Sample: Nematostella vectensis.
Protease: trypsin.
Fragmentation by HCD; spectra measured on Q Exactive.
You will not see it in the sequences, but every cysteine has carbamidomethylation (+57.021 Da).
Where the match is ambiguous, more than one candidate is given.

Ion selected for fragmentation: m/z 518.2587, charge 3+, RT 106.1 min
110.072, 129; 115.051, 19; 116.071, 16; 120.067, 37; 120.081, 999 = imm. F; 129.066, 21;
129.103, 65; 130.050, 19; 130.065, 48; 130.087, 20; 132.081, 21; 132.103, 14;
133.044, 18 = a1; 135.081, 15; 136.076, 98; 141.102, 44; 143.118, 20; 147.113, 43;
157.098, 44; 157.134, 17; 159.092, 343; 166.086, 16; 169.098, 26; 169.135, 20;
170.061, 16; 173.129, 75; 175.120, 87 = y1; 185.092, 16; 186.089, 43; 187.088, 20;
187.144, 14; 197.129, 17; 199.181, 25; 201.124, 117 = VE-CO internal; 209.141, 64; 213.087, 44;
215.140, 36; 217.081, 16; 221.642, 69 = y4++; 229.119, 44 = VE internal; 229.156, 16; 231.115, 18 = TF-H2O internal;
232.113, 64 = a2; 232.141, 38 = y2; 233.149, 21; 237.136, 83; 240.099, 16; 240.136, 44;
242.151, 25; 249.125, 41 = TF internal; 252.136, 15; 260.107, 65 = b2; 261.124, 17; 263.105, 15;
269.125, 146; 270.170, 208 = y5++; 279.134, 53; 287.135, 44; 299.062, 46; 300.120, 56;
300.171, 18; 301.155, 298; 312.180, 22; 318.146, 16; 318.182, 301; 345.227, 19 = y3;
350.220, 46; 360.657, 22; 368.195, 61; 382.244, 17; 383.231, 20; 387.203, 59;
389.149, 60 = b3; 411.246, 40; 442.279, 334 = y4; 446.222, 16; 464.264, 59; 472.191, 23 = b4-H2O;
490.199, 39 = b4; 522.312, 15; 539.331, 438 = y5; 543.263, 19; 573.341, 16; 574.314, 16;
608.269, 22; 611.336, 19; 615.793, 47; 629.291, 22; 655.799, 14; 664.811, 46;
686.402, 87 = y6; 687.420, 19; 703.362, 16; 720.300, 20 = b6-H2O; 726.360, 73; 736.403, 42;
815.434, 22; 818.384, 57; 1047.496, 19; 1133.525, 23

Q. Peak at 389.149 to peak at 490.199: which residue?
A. They sit 101.050 apart, and that matches threonine (T) (residue mass 101.048).

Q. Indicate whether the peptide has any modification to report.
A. No modification to report.

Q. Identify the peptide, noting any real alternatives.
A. CVETFTEFPPLGR
Conf.: firm, 99%
Next best: none in contention

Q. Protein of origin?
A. Elongation factor 1-alpha (NEMVEDRAFT_v1g247215, A7SSW8), residues 417 to 429; number of other genes with the same peptide: 1.